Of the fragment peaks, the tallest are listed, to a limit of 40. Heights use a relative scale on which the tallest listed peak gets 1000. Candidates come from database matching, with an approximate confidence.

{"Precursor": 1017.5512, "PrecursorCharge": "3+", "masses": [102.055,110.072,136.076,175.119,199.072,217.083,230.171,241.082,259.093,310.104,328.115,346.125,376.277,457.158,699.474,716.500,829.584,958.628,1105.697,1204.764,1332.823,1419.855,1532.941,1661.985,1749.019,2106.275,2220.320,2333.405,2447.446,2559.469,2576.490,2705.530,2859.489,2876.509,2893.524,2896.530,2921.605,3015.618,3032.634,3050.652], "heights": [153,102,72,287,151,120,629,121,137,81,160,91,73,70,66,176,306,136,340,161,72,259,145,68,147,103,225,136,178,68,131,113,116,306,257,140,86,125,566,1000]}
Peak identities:
175.119 y1
716.500 y4
829.584 y5
958.628 y6
1105.697 y7
1204.764 y8
1332.823 y9
1419.855 y10
1532.941 y11
1661.985 y12
1749.019 y13
2106.275 y14
2220.320 y15
2333.405 y16
2447.446 y17
2576.490 y18
2705.530 y19
2921.605 y21
217.083 b2
346.125 b3
699.474 y4-NH3
2559.469 y18-NH3
199.072 b2-H2O
328.115 b3-H2O
457.158 b4-H2O
2859.489 b21-NH3
102.055 a1
3050.652 p
241.082 internal-EE-H2O
259.093 internal-EE
230.171 intact tag
Leading candidate: ESEEENLNK(tmt)SEISQVFEIALK(tmt)R
Posterior probability: 0.99
Elemental formula: C127[13C]8H222N32[15N]2O45
Share of listed intensity explained: 78%
Backbone bonds with an ion: 19 of 21
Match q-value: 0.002
Protein match: Double-stranded RNA-binding protein Staufen homolog 1 (STAU1, O95793)
Protein positions: 175-196
Protein's organism: Homo sapiens
Measured neutral mass: 3049.632 Da

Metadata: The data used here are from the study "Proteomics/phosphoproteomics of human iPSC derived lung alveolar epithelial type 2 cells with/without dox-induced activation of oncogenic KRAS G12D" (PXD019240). Derived from Homo sapiens. Experimental condition: strain: iPSC line with NKX2-1 GFP and SFTPC tdTomato reporters; material: iPSC-derived alveolar epithelial type 2 cells; genotype: doxycycline-inducible KRAS G12D in AAVS1; extract: whole proteome; tmt mix: doxycycline vs vehicle. For digestion, trypsin was used. The instrument was Q Exactive HF-X. Multiply charged fragments may be listed at their singly charged m/z, since the data were charge-deconvoluted.